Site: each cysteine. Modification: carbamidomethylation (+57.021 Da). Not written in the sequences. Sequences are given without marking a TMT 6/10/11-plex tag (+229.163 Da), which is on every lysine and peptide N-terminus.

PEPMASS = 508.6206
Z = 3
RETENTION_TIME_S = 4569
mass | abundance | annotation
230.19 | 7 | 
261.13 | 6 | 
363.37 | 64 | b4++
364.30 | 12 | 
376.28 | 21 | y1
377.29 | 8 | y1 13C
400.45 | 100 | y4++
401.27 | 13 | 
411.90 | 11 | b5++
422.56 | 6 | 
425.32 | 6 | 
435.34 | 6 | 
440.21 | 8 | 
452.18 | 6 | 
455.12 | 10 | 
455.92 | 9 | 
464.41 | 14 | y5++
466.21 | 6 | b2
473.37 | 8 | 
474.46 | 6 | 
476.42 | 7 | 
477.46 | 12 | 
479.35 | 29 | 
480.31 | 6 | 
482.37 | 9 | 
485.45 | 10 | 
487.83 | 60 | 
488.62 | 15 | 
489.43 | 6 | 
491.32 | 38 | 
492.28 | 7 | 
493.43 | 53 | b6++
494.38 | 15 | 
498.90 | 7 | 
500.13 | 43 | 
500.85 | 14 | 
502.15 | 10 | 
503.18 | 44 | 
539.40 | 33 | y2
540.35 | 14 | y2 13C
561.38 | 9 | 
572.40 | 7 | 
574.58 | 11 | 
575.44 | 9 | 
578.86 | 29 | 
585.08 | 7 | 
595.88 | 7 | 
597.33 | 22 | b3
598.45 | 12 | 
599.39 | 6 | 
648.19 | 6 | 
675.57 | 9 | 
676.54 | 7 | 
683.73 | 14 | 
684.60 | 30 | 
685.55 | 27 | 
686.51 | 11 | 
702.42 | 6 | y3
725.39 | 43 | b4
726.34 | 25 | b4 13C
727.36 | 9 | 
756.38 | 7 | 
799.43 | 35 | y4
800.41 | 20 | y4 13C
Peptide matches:
* HVMQPYYK, 99%
Modifications: only the fixed ones
Chemical formula: C66[13C]8H112N14[15N]2O16S
Precursor mass error: +1.8 ppm
Matched intensity: 42%
Cleavages seen: 6 of 7
Protein match: DNA-dependent protein kinase catalytic subunit (PRKDC, P78527)
Taxon: Homo sapiens
Observed mass: 1522.840 Da
Order not fixed by the main ion series: H1-V2

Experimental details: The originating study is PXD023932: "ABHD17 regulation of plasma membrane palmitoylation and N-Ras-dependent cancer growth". Taxonomy: Homo sapiens. The sample: strain: OCI-AML3; material: cells. The protease used was trypsin. Note that fragmentation was by CID. Fragment m/z values are accurate only to about 0.5.